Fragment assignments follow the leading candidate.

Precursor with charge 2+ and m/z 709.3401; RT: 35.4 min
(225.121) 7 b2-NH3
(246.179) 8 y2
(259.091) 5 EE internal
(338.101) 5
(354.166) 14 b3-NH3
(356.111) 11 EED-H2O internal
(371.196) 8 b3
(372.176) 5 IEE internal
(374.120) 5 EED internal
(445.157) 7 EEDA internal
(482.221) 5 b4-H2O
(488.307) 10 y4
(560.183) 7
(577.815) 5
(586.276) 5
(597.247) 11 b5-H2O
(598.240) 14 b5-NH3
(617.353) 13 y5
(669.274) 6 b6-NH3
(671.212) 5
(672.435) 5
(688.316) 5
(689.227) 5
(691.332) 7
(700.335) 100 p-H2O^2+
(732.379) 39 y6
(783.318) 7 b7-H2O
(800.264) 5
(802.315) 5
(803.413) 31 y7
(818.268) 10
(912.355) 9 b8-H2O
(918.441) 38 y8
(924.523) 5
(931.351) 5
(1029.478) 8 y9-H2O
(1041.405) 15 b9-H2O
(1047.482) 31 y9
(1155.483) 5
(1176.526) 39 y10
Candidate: QIEEDADEEIVK
Assignment confidence: firm, 99%
PTMs: none
Error: +2.6 ppm
Measured neutral mass: 1416.666 Da
Order taken from the database: Q1-I2, E9-I10, V11-K12

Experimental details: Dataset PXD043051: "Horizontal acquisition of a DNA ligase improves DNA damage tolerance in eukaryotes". The material is from Adineta vaga. Sample conditions: material: whole animal soluble protein extract. The sample was digested using trypsin. Instrument of acquisition: timsTOF Pro.